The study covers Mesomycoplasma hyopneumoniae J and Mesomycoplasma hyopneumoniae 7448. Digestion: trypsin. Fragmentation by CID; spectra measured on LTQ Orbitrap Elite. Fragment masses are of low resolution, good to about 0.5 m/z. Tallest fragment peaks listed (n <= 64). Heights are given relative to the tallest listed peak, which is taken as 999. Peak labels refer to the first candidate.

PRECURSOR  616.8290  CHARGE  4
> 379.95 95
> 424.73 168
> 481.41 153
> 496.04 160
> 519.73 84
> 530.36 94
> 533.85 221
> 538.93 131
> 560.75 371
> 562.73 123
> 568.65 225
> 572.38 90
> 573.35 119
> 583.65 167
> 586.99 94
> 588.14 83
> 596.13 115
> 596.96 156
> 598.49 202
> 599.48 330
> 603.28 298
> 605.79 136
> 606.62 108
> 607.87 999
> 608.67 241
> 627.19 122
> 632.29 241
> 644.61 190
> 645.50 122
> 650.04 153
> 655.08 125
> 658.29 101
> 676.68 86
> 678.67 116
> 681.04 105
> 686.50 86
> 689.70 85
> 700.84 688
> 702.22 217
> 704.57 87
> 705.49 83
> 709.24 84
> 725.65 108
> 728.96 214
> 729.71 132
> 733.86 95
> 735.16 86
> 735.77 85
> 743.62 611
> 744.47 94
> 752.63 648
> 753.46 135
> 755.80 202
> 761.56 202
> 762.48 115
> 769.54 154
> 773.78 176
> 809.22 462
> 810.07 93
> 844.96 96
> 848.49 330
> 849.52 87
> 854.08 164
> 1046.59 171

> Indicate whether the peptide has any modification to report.
None to report.

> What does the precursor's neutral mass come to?
2463.287 Da; that is (m/z − 1.00728) times 4.

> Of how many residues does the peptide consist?
The peptide is 22 residues long.

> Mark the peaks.
- 607.87: b11^2
- 752.63: b14^2
- 743.62: b14-H2O^2
- 809.22: b15^2
- 848.49: y7
- 632.29: y5
- 702.22: b13^2
- 761.56: y6
- 854.08: y15^2
- 762.48: y6 isotope
- 379.95: b7^2
- 849.52: y7 isotope

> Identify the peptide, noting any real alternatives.
TGKEQTITIKNTSTLSEEEINK (prob. 0.99)

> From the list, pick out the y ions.
y5, y6, y7 and y15.

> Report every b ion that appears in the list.
b7, b11, b13, b14 and b15.

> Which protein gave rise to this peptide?
Chaperone protein DnaK (dnaK, Q4AAR4, Mesomycoplasma hyopneumoniae), residues 465 to 486.